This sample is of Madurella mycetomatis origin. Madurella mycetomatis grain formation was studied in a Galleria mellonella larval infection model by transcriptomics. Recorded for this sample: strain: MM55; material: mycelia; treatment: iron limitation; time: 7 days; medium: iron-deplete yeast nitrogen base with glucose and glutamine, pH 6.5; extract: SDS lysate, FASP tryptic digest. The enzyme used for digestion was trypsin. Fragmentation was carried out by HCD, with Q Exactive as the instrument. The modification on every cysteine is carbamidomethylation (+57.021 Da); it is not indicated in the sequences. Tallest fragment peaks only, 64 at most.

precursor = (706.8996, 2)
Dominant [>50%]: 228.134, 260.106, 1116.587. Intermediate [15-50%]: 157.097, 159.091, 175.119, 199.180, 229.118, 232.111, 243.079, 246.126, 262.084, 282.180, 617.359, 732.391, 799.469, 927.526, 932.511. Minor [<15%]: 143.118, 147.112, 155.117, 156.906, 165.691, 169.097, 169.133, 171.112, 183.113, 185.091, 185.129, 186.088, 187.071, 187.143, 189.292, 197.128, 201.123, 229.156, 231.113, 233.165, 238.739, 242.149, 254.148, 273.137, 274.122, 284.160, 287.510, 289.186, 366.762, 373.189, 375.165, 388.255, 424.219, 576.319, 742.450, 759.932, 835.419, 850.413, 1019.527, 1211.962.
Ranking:
- VCIIGAGPSGLVAAK (99%)
Modified residues: only the fixed ones; Formula: C62H109N17O18S; Error: -0.8 ppm; Matched intensity: 27%; Bonds covered: 8 of 14; From protein: Flavin-containing monooxygenase 1 (MMYC01_208184, A0A175VUK8); Taxon: Madurella mycetomatis; Precursor neutral mass: 1411.785 Da; Order not shown by the fragments: V1-C2, G5-A6, P8-L11
Fragment matches:
- y1+, 147.11
- y3+, 289.19
- y4+, 388.26
- y8+, 742.45
- y9+, 799.47
- y11+, 927.53
- b2+, 260.11
- b3+, 373.19
- y2-NH3+, 201.12
- a2+, 232.11
- int(GAG), 186.09
- int(IGA), 242.15